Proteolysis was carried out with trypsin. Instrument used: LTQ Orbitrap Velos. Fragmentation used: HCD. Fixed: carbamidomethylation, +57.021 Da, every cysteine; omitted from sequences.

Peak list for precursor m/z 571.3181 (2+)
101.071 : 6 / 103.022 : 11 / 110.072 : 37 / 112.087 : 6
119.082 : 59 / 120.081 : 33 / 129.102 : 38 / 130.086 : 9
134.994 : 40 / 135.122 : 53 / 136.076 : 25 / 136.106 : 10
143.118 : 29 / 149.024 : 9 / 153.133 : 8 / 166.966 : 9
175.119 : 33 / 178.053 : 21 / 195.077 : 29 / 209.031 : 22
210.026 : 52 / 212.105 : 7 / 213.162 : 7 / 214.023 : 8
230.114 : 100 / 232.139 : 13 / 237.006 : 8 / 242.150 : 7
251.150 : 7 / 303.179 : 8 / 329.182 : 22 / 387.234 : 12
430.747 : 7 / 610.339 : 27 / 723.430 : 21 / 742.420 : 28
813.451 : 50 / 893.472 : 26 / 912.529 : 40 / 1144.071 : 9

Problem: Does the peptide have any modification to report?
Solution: Yes. Mods: a heavy SILAC label on K11.

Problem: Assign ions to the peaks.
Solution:
ion	m/z
b2	230.114
y1-H2O	135.122
y8	813.451
y9	912.529
imm(F)	120.081
y7	742.420
b3	329.182
y3	387.234
y1-NH3	136.106
y1	153.133
b2-H2O	212.105
imm(Q)	101.071

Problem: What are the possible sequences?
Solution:
#1 TQVAGGQLSFK[+6.0201] (99%)